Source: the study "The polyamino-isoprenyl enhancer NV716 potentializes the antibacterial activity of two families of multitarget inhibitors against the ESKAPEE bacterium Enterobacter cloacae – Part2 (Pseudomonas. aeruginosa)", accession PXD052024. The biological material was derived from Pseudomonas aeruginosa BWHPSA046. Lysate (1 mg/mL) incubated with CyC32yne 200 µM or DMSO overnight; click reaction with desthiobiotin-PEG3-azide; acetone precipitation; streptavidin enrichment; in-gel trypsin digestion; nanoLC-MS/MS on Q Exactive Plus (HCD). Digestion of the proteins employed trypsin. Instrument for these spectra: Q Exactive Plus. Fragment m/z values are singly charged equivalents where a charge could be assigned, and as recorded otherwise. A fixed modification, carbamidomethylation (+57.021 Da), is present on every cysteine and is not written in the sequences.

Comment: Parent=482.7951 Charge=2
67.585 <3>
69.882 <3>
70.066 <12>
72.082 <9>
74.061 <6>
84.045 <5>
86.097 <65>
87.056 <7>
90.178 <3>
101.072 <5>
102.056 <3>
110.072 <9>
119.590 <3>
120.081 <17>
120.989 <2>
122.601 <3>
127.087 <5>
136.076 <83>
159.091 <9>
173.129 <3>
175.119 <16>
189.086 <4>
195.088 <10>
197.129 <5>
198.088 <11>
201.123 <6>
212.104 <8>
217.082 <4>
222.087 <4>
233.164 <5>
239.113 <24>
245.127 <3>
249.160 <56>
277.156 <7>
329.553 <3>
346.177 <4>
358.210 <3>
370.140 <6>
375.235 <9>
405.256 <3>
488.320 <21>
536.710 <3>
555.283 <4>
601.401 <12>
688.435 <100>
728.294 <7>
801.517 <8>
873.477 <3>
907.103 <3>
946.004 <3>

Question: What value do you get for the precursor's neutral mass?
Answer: 963.576 Da, which is the difference m/z − 1.00728 multiplied by 2.

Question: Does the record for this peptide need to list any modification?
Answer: No, none to report.

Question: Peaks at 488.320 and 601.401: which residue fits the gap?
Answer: Gap: 113.081 | Match: leucine or isoleucine (L/I) | Residue mass: 113.084

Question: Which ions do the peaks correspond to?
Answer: y1 +R at 175.119, y3 +SL at 375.235, y4 +I at 488.320, y5 +L at 601.401, y6 +S at 688.435, y7 +L at 801.517, b2 +YL at 277.156, y3-NH3 at 358.210, b3-H2O at 346.177, a2 at 249.160, internal-LS-CO at 173.129, internal-LS at 201.123, imm(L/I) at 86.097, imm(Y) at 136.076

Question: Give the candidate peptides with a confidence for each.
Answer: YLSLISLR (0.99)

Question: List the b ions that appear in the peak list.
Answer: b2.